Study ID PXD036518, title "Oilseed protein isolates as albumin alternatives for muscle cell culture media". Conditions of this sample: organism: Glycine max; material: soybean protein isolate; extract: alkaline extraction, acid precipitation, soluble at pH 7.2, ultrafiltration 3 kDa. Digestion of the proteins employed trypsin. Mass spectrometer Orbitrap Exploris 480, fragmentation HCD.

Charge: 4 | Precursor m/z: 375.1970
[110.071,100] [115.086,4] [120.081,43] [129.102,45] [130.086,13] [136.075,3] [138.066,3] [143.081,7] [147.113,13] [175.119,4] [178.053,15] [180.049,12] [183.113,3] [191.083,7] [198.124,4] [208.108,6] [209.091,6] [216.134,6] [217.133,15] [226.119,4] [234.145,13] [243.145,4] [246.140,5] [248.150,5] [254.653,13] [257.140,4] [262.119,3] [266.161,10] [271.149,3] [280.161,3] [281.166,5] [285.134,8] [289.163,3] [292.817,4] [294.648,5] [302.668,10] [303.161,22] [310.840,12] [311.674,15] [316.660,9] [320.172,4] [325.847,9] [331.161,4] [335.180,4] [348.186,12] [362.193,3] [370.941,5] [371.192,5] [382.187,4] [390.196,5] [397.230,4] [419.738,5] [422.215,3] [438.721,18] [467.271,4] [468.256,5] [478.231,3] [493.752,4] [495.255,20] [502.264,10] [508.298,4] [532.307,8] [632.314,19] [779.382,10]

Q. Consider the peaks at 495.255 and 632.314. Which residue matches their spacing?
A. Observed difference: 137.059. Matching residue: histidine (H). Residue mass: 137.059.

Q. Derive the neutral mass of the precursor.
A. 1496.759 Da [(m/z − 1.00728) × 4].

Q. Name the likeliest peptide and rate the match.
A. HKNKNPFHFNSK
Reliability: 99%

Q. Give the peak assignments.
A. 147.11 (y1), 234.15 (y2), 348.19 (y3), 495.26 (y4), 632.31 (y5), 316.66 (y5^2+), 779.38 (y6), 390.20 (y6^2+), 438.72 (y7^2+), 292.82 (y7^3+), 266.16 (b2), 508.30 (b4), 254.65 (b4^2+), 311.67 (b5^2+), 502.26 (b8^2+), 335.18 (b8^3+), 422.22 (b10^3+), 129.10 (y1-18), 130.09 (y1-17), 216.13 (y2-18), 331.16 (y3-17), 478.23 (y4-17), 248.15 (b2-18), 362.19 (b3-18), 246.14 (b4-17^2+), 302.67 (b5-18^2+), 303.16 (b5-17^2+), 493.75 (b8-17^2+), 370.94 (precursor-17^4+), 243.15 (int KN), 257.14 (int FH-28), 262.12 (int FN), 285.13 (int FH), 382.19 (int PFH), 110.07 (immonium H), 120.08 (immonium F), 371.19 (precursor-17^4+ 13C)

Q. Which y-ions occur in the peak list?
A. y1, y2, y3, y4, y5, y6 and y7.

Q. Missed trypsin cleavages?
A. 2: after K2 and K4.

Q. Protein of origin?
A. Beta-conglycinin alpha' subunit (CG-1, P11827, Glycine max), residues 206 to 217 (not unique: other genes encoding it, 3).

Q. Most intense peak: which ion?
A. Peak m/z 110.071 -> immonium H: the immonium ion of histidine.